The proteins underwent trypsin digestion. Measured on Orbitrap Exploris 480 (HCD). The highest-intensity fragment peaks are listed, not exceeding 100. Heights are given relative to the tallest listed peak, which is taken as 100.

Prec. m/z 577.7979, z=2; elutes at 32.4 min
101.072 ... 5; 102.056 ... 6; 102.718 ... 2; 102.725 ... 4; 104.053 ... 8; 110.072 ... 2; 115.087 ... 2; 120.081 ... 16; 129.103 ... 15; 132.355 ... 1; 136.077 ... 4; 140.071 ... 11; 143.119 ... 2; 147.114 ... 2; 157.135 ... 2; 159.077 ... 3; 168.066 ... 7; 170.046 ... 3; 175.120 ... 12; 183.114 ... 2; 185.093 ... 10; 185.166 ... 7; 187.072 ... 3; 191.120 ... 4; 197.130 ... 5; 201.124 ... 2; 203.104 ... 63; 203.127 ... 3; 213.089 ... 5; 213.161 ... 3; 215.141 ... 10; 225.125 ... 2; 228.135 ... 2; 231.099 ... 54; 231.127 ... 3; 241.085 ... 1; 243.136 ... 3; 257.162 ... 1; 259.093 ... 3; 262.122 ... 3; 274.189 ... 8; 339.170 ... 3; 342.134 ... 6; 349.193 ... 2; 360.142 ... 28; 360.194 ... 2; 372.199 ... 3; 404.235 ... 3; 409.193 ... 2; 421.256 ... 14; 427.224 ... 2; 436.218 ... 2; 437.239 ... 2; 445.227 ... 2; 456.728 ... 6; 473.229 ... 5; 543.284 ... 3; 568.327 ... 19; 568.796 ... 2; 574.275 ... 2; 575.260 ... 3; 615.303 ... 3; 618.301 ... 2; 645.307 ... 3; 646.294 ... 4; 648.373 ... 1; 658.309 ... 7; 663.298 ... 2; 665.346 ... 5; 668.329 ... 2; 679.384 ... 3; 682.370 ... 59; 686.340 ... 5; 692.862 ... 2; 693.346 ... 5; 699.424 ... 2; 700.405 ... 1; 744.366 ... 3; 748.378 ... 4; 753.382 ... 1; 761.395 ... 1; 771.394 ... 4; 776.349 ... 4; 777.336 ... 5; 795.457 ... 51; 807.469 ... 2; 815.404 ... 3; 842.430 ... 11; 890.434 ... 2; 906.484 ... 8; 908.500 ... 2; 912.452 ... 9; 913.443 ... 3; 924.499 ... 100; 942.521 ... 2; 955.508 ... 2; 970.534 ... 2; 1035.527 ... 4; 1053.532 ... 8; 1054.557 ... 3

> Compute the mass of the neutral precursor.
A neutral mass of 1153.581 Da follows from (m/z − 1.00728) × 2.

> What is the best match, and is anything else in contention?
1. TEEIYRTSR - fairly high, 95%

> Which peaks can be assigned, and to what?
y7 = 924.499, a2 = 203.104, y5 = 682.370, b2 = 231.099, y6 = 795.457, b3 = 360.142, y1 = 175.120, internal-EI-CO = 215.141, y8 = 1053.532, y7-H2O = 906.484, immonium E = 102.056, b3-H2O = 342.134, y5-NH3 = 665.346, b2-H2O = 213.089, b4 = 473.229, y8-H2O = 1035.527, immonium Y = 136.077, internal-EE = 259.093, internal-EI = 243.136, prec-H2O++ = 568.796, internal-EI-H2O = 225.125, internal-EE-H2O = 241.085